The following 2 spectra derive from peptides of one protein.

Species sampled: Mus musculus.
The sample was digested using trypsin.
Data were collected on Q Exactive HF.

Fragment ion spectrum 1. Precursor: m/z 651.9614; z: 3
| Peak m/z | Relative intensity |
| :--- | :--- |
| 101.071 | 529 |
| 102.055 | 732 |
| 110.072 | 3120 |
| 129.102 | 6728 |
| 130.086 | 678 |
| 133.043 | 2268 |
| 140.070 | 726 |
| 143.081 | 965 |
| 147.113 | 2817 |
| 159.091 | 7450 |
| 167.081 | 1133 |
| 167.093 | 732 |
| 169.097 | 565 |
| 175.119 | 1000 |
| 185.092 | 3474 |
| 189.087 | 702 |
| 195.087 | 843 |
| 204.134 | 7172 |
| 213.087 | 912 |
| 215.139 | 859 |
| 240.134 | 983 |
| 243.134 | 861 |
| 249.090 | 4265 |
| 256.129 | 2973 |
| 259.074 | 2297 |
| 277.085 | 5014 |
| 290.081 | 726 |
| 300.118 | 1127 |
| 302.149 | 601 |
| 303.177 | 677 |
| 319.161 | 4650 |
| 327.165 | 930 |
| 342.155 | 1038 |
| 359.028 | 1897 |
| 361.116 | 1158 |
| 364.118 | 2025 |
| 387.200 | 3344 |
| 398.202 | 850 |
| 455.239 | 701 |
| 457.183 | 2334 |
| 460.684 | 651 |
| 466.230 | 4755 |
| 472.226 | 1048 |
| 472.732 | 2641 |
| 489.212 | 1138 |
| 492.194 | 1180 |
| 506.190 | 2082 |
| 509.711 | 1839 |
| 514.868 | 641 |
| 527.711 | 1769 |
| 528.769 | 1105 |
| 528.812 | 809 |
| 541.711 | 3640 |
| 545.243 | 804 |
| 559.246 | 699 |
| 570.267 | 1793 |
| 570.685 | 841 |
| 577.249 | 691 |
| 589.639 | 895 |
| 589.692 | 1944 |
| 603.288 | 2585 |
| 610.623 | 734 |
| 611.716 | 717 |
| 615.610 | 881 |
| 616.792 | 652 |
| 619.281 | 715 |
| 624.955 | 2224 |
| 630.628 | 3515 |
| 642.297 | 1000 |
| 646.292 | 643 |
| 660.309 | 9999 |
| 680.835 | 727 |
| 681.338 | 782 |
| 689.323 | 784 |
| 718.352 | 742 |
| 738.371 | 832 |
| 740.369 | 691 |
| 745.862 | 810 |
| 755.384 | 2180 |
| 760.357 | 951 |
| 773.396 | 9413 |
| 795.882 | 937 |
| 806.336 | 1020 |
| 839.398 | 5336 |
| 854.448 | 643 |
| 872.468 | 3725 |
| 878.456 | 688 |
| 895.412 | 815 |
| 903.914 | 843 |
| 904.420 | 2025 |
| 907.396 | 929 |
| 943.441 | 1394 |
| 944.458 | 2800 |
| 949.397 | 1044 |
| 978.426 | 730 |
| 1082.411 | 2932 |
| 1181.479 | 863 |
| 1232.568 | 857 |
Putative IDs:
1. M(+15.99)ESTEKC(+57.02)EAVIGHFN(+0.98)GK	99%
Fragment assignments: y1 = 147.113 | y2 = 204.134 | y3 = 319.161 | y4 = 466.230 | y5 = 603.288 | y5²⁺ = 302.149 | y6 = 660.309 | y7 = 773.396 | y7²⁺ = 387.200 | y8 = 872.468 | y11 = 1232.568 | y11²⁺ = 616.792 | y12²⁺ = 680.835 | y14²⁺ = 795.882 | y15²⁺ = 839.398 | y16²⁺ = 903.914 | b2 = 277.085 | b3 = 364.118 | b8²⁺ = 506.190 | b9 = 1082.411 | b9²⁺ = 541.711 | b10 = 1181.479 | y1-H2O = 129.102 | y1-NH3 = 130.086 | y16-NH3²⁺ = 895.412 | b2-CH4SO = 213.087 | b2-H2O = 259.074 | b3-CH4SO = 300.118 | a2 = 249.090 | p-CH4SO³⁺ = 630.628 | GH-CO internal = 167.093 | ST internal = 189.087 | GH internal = 195.087 | C(+57.02)E internal = 290.081 | GHF internal = 342.155 | C(+57.02)EA internal = 361.116 | IGHF internal = 455.239 | GHFN(+0.98) internal = 457.183 | KC(+57.02)EA internal = 489.212 | imm. E = 102.055 | imm. H = 110.072 | imm. C(cam) = 133.043 | y12²⁺ M+1 = 681.338

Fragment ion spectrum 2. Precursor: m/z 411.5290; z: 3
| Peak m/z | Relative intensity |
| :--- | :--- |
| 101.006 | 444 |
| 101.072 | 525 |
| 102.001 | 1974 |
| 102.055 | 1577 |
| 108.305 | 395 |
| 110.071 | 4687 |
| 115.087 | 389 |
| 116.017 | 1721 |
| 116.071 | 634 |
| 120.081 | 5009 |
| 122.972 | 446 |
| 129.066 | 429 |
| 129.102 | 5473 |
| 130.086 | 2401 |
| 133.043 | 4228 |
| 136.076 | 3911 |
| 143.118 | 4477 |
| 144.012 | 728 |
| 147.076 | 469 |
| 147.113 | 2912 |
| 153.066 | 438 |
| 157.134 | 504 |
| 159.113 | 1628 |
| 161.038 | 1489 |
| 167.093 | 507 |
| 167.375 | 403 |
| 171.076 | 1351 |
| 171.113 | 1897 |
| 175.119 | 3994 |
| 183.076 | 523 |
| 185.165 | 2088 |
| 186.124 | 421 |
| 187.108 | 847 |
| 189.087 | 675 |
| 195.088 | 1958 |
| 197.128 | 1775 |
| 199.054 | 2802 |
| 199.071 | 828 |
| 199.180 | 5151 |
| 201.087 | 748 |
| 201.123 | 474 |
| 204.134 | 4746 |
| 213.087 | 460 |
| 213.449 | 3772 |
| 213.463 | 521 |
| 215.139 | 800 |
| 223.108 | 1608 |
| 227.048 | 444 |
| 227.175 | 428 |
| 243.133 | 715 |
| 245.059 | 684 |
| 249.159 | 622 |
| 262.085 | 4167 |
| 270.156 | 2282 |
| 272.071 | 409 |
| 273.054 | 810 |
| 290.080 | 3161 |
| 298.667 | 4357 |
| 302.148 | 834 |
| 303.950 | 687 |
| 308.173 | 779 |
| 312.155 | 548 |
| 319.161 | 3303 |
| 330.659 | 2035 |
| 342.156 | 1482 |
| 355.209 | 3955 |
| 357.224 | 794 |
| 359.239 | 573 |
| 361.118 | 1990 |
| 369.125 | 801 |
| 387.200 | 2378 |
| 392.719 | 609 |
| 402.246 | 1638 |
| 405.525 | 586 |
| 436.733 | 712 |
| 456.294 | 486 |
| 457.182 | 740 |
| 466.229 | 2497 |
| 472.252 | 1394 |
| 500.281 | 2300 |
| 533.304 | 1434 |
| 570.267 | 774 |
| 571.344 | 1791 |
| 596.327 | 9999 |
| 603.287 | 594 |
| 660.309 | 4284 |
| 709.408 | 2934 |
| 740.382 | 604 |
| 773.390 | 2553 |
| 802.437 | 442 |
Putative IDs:
1. C(+57.02)EAVIGHFN(+0.98)GK	99%
Fragment assignments: y1 = 147.113 | y2 = 204.134 | y3 = 319.161 | y4 = 466.229 | y5 = 603.287 | y5²⁺ = 302.148 | y6 = 660.309 | y6²⁺ = 330.659 | y7 = 773.390 | y7²⁺ = 387.200 | y8²⁺ = 436.733 | y9²⁺ = 472.252 | b2 = 290.080 | b3 = 361.118 | y1-H2O = 129.102 | y1-NH3 = 130.086 | y2-H2O = 186.124 | y2-NH3 = 187.108 | b2-H2O = 272.071 | a1 = 133.043 | a2 = 262.085 | p-H2O³⁺ = 405.525 | IGH internal = 308.173 | GHF internal = 342.156 | GHFN(+0.98) internal = 457.182 | imm. E = 102.055 | imm. H = 110.071 | imm. F = 120.081

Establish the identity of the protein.
RNA-binding motif, single-stranded-interacting protein 1 (Rbms1, Q91W59).

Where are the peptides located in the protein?
MESTEKCEAVIGHFNGK (188-204), CEAVIGHFNGK (194-204).

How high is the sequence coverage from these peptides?
They cover 4% of the protein, 17 of its 403 residues.